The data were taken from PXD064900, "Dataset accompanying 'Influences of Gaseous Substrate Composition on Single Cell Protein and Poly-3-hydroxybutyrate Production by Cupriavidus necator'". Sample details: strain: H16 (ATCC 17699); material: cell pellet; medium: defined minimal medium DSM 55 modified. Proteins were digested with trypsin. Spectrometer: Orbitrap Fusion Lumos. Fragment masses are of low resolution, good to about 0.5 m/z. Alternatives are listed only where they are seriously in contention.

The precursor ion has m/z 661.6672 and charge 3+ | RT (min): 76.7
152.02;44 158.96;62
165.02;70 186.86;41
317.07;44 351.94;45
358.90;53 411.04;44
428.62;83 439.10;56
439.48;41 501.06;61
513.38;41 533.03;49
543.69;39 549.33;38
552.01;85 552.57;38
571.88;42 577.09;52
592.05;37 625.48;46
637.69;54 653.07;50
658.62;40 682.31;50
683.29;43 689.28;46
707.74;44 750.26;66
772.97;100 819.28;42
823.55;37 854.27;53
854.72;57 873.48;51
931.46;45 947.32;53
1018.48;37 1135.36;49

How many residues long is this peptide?
Residues: 17.

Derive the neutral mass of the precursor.
Neutral mass: 1981.980 Da; formula: (m/z − 1.00728) × 3.

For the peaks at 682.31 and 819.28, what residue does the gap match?
It works out to 136.97, which fits histidine (H) (residue mass 137.06).

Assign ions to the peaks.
[(317.07, "y3 +AAR"), (682.31, "y6 +EVH"), (819.28, "y7 +H"), (947.32, "y8 +Q"), (1018.48, "y9 +A"), (772.97, "y14²⁺"), (854.72, "y15²⁺ +Y"), (439.10, "b3 +M(ox)QY"), (552.01, "b4 +I"), (411.04, "a3")]

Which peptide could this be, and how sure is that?
  M(ox)QYIVNSLAQHEVHAAR	99%

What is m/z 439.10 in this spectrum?
What appears at m/z 439.10 is b3, namely the first 3 residues (MQY), charge 1+.